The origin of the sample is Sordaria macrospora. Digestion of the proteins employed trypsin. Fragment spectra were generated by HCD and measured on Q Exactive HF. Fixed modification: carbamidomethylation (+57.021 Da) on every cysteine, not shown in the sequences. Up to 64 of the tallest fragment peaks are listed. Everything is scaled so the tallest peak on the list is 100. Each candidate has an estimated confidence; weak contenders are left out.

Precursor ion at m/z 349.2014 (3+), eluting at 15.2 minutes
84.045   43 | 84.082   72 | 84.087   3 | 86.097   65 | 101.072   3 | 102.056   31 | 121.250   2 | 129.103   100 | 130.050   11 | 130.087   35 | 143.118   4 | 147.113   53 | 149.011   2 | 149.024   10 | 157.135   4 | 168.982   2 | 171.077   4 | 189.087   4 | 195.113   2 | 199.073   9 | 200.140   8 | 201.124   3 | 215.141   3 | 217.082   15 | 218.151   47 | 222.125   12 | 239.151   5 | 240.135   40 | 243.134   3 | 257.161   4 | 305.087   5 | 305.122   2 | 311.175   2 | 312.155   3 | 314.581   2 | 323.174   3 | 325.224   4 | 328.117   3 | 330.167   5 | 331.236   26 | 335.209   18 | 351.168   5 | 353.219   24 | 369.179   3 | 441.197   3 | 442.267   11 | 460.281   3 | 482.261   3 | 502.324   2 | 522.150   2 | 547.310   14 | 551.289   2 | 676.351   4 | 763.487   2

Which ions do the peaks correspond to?
m/z 147.113: y1+ +K
m/z 218.151: y2+ +A
m/z 331.236: y3+ +L
m/z 460.281: y4+ +E
m/z 547.310: y5+ +S
m/z 676.351: y6+ +E
m/z 257.161: b2+ +QK
m/z 129.103: y1-H2O+
m/z 130.087: y1-NH3+
m/z 200.140: y2-H2O+
m/z 201.124: y2-NH3+
m/z 442.267: y4-H2O+
m/z 330.167: y6-NH3++
m/z 239.151: b2-H2O+
m/z 240.135: b2-NH3+
m/z 353.219: b3-NH3+
m/z 482.261: b4-NH3+
m/z 101.072: a1+
m/z 189.087: int(ES-CO)
m/z 199.073: int(ES-H2O)
m/z 215.141: int(IE-CO)
m/z 217.082: int(ES)
m/z 243.134: int(IE)
m/z 84.045: Imm-E-H2O
m/z 84.082: Imm-K-NH3
m/z 86.097: Imm-L/I
m/z 102.056: Imm-E

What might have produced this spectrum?
QKIESELAK
How sure: firm, 99%

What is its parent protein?
14-3-3 domain-containing protein (SMACR_00625, A0A8S8ZRF9), residues 86 to 94.

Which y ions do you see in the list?
y1, y2, y3, y4, y5 and y6.